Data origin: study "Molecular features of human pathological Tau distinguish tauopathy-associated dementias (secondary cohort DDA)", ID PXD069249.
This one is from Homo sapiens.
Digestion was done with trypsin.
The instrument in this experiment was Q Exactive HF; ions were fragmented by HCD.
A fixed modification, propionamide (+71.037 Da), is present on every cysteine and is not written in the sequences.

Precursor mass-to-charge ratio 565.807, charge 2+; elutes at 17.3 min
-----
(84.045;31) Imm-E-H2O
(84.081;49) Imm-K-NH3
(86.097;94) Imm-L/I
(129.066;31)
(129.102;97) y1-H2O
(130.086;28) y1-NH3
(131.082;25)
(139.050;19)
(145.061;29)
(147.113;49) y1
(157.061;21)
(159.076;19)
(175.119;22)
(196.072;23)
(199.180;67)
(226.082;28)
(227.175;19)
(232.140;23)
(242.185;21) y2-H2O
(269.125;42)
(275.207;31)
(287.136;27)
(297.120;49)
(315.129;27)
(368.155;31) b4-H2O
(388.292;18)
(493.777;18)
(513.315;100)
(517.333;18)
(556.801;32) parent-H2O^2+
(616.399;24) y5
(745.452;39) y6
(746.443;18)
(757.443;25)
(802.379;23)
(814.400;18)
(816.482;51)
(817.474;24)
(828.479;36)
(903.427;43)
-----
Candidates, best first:
1) QAGEEEKVLK | probable
PTMs: none
Elemental formula: C48H83N13O18
Theoretical neutral mass: 1129.5979 Da
Share of listed intensity explained: 36%
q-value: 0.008
Protein's organism: Homo sapiens